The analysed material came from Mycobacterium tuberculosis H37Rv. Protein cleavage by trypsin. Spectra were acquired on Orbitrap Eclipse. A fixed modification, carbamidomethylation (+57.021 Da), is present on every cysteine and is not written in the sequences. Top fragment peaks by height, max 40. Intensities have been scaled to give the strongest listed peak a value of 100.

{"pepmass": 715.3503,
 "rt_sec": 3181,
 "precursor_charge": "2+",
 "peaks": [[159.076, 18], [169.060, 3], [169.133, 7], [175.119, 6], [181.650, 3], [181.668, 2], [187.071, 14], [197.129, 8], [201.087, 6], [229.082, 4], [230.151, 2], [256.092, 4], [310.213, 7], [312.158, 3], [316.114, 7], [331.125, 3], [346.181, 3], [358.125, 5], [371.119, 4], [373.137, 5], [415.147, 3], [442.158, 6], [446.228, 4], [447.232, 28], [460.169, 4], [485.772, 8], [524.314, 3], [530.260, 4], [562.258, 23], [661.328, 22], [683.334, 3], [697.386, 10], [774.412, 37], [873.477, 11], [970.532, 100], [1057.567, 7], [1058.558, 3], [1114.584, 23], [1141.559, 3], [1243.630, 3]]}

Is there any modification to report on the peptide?
No.

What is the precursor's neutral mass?
Result 1428.686 Da; calc: (m/z − 1.00728) × 2.

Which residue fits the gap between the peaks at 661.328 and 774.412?
Gap of 113.084 observed, consistent with residue mass 113.084 for leucine or isoleucine (L/I).

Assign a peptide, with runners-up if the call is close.
DAEGSPVLVDTGNR, probability 0.99

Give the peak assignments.
159.076: a2, 169.060: b2-H2O, 169.133: internal-PV-CO, 175.119: y1, 187.071: b2, 197.129: internal-PV, 201.087: internal-AE, 310.213: internal-PVL, 316.114: b3, 346.181: y3, 373.137: b4, 442.158: b5-H2O, 447.232: y4, 460.169: b5, 485.772: y9 2+, 562.258: y5, 661.328: y6, 774.412: y7, 873.477: y8, 970.532: y9, 1057.567: y10, 1114.584: y11, 1243.630: y12